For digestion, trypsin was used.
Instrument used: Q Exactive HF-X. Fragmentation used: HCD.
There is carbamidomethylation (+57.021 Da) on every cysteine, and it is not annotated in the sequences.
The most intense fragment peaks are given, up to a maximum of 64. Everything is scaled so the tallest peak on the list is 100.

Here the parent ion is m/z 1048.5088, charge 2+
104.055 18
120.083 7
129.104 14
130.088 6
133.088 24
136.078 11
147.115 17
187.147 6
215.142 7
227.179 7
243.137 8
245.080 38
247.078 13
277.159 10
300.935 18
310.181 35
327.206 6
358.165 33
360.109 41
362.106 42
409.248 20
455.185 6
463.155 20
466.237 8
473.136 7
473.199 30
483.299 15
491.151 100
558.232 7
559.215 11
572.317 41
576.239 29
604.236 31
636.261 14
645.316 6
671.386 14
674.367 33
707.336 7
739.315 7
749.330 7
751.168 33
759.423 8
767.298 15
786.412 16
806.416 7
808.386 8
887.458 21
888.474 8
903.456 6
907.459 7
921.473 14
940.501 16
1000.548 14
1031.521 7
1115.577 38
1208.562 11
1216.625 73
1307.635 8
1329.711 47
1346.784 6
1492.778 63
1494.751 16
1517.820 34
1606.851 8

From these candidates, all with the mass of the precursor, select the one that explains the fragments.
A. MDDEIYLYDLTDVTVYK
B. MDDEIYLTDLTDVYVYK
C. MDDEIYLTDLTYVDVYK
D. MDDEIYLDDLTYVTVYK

Candidate B: MDDEIYLTDLTDVYVYK. Match counts for b and y ions: 11 for A, 17 for B, 15 for C and 11 for D.

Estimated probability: 99%
Annotation: 491.151 is b4, 1216.625 is y10, 1492.778 is y12, 1329.711 is y11, 362.106 is b3, 360.109 is DDE internal, 572.317 is y4, 1115.577 is y9, 245.080 is DE internal, 310.181 is y2, 358.165 is DEI internal, 604.236 is b5, 576.239 is a5, 887.458 is y7, 409.248 is y3, 463.155 is a4, 104.055 is immonium M, 147.115 is y1, 786.412 is y6, 767.298 is b6, 1000.548 is y8, 671.386 is y5, 129.104 is y1-H2O, 247.078 is b2, 136.078 is immonium Y, 277.159 is IY internal, 243.137 is EI internal, 215.142 is LT internal, 473.136 is b4-H2O, 130.088 is y1-NH3, 187.147 is LT-CO internal